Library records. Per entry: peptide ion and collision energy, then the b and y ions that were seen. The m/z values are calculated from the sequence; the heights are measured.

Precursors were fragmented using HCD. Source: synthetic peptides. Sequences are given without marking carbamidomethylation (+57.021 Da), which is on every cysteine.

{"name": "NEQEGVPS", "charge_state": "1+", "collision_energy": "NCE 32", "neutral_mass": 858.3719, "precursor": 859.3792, "moz": [244.093,302.171,359.193,372.151,488.235,501.194,558.215,616.294], "height": [0.520,1.000,0.490,0.670,0.250,0.350,0.170,0.180], "annotation": ["b2","y3","y4","b3","y5","b4","b5","y6"]}

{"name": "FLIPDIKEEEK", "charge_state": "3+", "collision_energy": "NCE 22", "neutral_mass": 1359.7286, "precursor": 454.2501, "moz": [147.113,261.160,276.155,374.244,388.213,445.727,494.253,534.241,550.795,586.324,607.337,662.336,775.420,890.447,987.499], "height": [0.010,0.290,0.040,0.070,0.330,0.020,0.720,0.030,1.000,0.020,0.140,0.020,0.020,0.020,0.050], "annotation": ["y1","b2","y2","b3","y6^2+","y7^2+","y8^2+","y4","y9^2+","b5","y10^2+","y5","y6","y7","y8"]}

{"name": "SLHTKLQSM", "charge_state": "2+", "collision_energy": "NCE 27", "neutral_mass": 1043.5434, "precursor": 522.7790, "moz": [150.058,201.123,237.090,338.182,365.149,404.737,422.721,448.253,479.263,567.325,606.328,680.409,707.376,808.468,844.435,895.500], "height": [0.080,0.050,0.230,0.180,0.010,0.030,1.000,0.120,0.060,0.030,0.080,0.050,0.310,0.130,0.210,0.040], "annotation": ["y1","b2","y2","b3","y3","b7^2+","y7^2+","b8^2+","y8^2+","b5","y5","b6","y6","b7","y7","b8"]}

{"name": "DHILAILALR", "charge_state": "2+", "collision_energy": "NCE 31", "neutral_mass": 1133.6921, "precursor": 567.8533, "moz": [175.119,253.093,288.203,359.240,366.177,472.324,479.261,510.340,550.298,585.408,656.445,663.382,769.529,882.614], "height": [0.060,1.000,0.010,0.040,0.440,0.080,0.080,0.060,0.060,0.140,0.370,0.030,0.840,0.500], "annotation": ["y1","b2","y2","y3","b3","y4","b4","y9^2+","b5","y5","y6","b6","y7","y8"]}

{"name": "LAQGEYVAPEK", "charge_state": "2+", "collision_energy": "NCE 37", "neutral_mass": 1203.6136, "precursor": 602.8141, "moz": [147.113,185.128,276.155,313.187,373.208,444.245,543.314,662.314,706.377,835.420,892.441,1020.500,1058.515,1091.537], "height": [0.220,0.190,0.100,0.030,1.000,0.530,0.130,0.040,0.120,0.040,0.230,0.040,0.020,0.070], "annotation": ["y1","b2","y2","b3","y3","y4","y5","b6","y6","y7","y8","y9","b10","y10"]}

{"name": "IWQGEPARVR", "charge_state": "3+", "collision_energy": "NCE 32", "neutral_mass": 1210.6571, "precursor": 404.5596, "moz": [175.119,274.187,299.693,300.171,364.214,392.725,456.754,549.794,598.378,727.421,784.442,912.501], "height": [0.330,0.290,0.480,0.040,0.030,0.430,1.000,0.750,0.170,0.020,0.110,0.020], "annotation": ["y1","y2","y5^2+","b2","y6^2+","y7^2+","y8^2+","y9^2+","y5","y6","y7","y8"]}

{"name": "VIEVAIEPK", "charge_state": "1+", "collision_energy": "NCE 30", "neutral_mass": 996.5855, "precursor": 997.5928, "moz": [147.113,213.160,244.166,342.202,373.208,441.271,486.292,512.308,557.329,625.392,656.398,754.435,785.440], "height": [0.050,0.200,0.520,0.550,0.210,0.340,0.160,1.000,0.230,0.340,0.130,0.180,0.090], "annotation": ["y1","b2","y2","b3","y3","b4","y4","b5","y5","b6","y6","b7","y7"]}

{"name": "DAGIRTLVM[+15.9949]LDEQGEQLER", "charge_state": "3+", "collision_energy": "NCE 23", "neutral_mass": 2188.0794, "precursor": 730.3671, "moz": [175.119,304.162,417.246,487.260,545.304,601.316,608.794,665.837,674.347,682.312,727.410,731.368,826.478,859.427,973.514,988.469,1103.496], "height": [0.143,0.071,0.071,0.286,0.071,0.214,0.071,0.143,0.143,0.071,0.071,1.000,0.286,0.214,0.214,0.143,0.071], "annotation": ["y1","y2","y3","b9^2+","y4","b11^2+","y10^2+","b12^2+","y5","y11^2+","b7","y6","b8","y7","b9","y8","y9"]}

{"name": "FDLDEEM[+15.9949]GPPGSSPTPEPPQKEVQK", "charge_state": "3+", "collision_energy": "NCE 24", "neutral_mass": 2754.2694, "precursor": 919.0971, "moz": [147.113,263.103,275.171,374.240,376.187,428.748,477.274,491.214,503.282,590.322,620.256,631.377,640.846,689.372,732.888,749.299,776.404,804.915,853.441,856.489,896.334,901.968,930.479,953.356,953.541,1003.996,1050.408,1068.518,1082.584,1133.039,1179.637,1190.552,1204.483,1241.060,1247.094,1280.684,1291.515,1304.608,1305.089,1377.737,1378.547,1464.769,1576.647,1802.743], "height": [0.040,0.290,0.060,0.030,0.100,0.010,0.570,0.180,0.030,0.340,0.120,0.020,0.020,0.210,0.180,0.130,0.070,0.070,0.210,0.030,0.170,0.950,1.000,0.160,0.210,0.470,0.010,0.380,0.010,0.280,0.140,0.370,0.020,0.020,0.120,0.020,0.030,0.060,0.100,0.030,0.040,0.010,0.040,0.030], "annotation": ["y1","b2","y2","y3","b3","y7^2+","y8^2+","b4","y4","y10^2+","b5","y5","y11^2+","y12^2+","y13^2+","b6","y14^2+","y15^2+","y16^2+","y7","b7","y17^2+","y18^2+","b8","y8","y19^2+","b9","y20^2+","y9","y21^2+","y10","y22^2+","b11","b23^2+","y23^2+","y11","b12","y24^2+","b24^2+","y12","b13","y13","b15","b17"]}

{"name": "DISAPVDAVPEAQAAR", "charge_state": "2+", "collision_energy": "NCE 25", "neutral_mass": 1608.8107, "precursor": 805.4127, "moz": [175.119,229.118,316.150,317.193,387.187,445.252,484.240,516.289,583.309,612.323,647.841,691.357,698.336,742.384,769.373,841.453,868.441,912.490,1027.517,1126.585,1223.638,1294.675,1381.707], "height": [0.010,0.150,0.090,0.020,0.050,0.020,0.020,0.030,0.020,0.630,0.120,0.020,0.010,1.000,0.040,0.160,0.060,0.100,0.190,0.050,0.710,0.020,0.030], "annotation": ["y1","b2","b3","y3","b4","y4","b5","y5","b6","y12^2+","y13^2+","y14^2+","b7","y7","b8","y8","b9","y9","y10","y11","y12","y13","y14"]}

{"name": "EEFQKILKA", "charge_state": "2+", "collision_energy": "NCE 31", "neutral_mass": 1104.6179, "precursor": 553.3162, "moz": [218.150,259.092,331.234,350.739,406.161,424.274,444.318,488.795,508.792,534.219,572.413,662.314,700.472,775.398,847.540,888.483], "height": [1.000,0.600,0.270,0.040,0.080,0.450,0.150,0.140,0.350,0.110,0.450,0.090,0.220,0.380,0.580,0.380], "annotation": ["y2","b2","y3","y6^2+","b3","y7^2+","y4","y8^2+","b8^2+","b4","y5","b5","y6","b6","y7","b7"]}